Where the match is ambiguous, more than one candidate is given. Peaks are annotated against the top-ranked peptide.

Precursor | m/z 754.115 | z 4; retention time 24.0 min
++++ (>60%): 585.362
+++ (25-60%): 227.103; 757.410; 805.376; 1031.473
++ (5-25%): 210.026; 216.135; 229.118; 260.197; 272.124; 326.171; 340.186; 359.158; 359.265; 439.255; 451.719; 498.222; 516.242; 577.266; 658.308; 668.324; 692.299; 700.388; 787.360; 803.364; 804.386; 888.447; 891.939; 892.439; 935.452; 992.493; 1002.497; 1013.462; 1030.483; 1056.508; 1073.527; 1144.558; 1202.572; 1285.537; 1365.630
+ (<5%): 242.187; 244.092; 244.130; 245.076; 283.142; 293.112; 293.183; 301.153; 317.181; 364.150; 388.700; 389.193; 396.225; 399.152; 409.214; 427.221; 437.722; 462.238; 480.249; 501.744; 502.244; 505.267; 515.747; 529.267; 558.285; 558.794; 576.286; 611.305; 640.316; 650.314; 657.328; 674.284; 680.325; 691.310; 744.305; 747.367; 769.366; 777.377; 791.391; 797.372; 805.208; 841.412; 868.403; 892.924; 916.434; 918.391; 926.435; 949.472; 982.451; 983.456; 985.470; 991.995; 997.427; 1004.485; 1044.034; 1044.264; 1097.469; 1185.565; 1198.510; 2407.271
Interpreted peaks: 260.197 y2, 359.265 y3, 585.362 y5, 293.183 y5^2, 700.388 y6, 757.410 y7, 888.447 y8, 1002.497 y9, 501.744 y9^2, 1073.527 y10, 1202.572 y11, 1365.630 y12, 747.367 y13^2, 841.412 y15^2, 891.939 y16^2, 935.452 y17^2, 991.995 y18^2, 1056.508 y19^2, 229.118 b2, 529.267 b5, 658.308 b6, 805.376 b7, 451.719 b8^2, 1031.473 b9, 516.242 b9^2, 1144.558 b10, 242.187 y2-H2O, 985.470 y9-NH3, 1185.565 y11-NH3, 926.435 y17-H2O^2, 396.225 b4-H2O, 787.360 b7-H2O, 1013.462 b9-H2O, 777.377 a7, 216.135 internal SK, 227.103 internal PE, 244.130 internal KN(deam), 245.076 internal N(deam)E, 293.112 internal YE, 301.153 internal DGK, 317.181 internal TSK, 326.171 internal PEV, 340.186 internal PEI, 364.150 internal YEA, 399.152 internal GDPE, 427.221 internal PEIS, 439.255 internal PEVL, 480.249 internal TSKY, 502.244 y9^2 iso1, 892.439 y16^2 iso1, 992.493 y18^2 iso1
Best hit: LDGKN(deam)EFPEISTTSKYEANMGDPEVLK
Reliability: 0.98
Could also be: none close
Modifications: deamidation on N5 | Calculated mass: 3012.4274 Da | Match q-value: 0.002 | Neutral mass: 3012.431 Da | Residues the ladder does not order: L1-D2, G3-N5, T13-S14, P23-E24, L26-K27

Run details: Proteolysis: trypsin. The mass spectrometer used was Q Exactive HF, with HCD as the fragmentation method.